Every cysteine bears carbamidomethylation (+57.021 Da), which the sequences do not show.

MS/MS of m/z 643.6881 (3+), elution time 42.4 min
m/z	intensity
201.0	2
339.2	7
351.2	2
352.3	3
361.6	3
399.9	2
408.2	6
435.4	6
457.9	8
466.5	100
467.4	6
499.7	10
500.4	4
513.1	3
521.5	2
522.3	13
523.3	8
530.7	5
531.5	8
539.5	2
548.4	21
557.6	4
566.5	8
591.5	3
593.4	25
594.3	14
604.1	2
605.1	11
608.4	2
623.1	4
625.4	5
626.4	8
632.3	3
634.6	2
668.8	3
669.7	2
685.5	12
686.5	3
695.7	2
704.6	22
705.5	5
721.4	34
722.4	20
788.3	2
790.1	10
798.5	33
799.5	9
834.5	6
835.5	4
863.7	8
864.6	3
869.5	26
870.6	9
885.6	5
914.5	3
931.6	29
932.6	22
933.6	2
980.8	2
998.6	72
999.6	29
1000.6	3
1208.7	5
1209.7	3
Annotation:
mz,ion
351.2,y(3) +FGK
408.2,y(4) +G
522.3,y(5) +N
593.4,y(6) +A
721.4,y(7) +Q
834.5,y(8) +L
931.6,y(9) +P
466.5,y(9)²⁺
530.7,y(10)²⁺ +E
566.5,y(11)²⁺ +A
623.1,y(12)²⁺ +I
685.5,b(6)
798.5,b(7) +I
869.5,b(8) +A
998.6,b(9) +E
499.7,b(9)²⁺
548.4,b(10)²⁺ +P
1208.7,b(11) +L
605.1,b(11)²⁺
704.6,b(13)²⁺ +QA
790.1,b(15)²⁺ +NG
914.5,y(9)-NH3
539.5,b(10)-H2O²⁺
686.5,b(6) 13C
722.4,y(7) 13C
799.5,b(7) 13C
835.5,y(8) 13C
870.6,b(8) 13C
932.6,y(9) 13C
999.6,b(9) 13C
1209.7,b(11) 13C
Proposed sequence: LPVFDLIAEPLQANGFGK (confidence 99%)
Elemental formula: C91H141N21O25
Calculated mass: 1928.0407 Da
Precursor error: +0.9 ppm
Intensity explained: 80%
Cleavages seen: 10 of 17
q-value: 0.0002
Neutral mass: 1928.042 Da
Order not fixed by the main ion series: L1-L6, F16-K18

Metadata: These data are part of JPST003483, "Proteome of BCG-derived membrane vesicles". The biological material was derived from Mycobacterium tuberculosis variant bovis BCG. The proteomes of membrane vesicles (extracellular vesicles) from Mycobacterium bovis BCG were compared between two culture conditions: static culture in Sauton's medium, used for vaccine production, and planktonic culture in Mueller-Hinton II broth. Two samples came from each condition. Sample conditions: strain: BCG; material: membrane vesicles; extract: SDS-PAGE in-gel tryptic digest. Enzyme: trypsin. Instrument of acquisition: LTQ Orbitrap Velos Pro. MS2 resolution: low (0.5 m/z tolerance).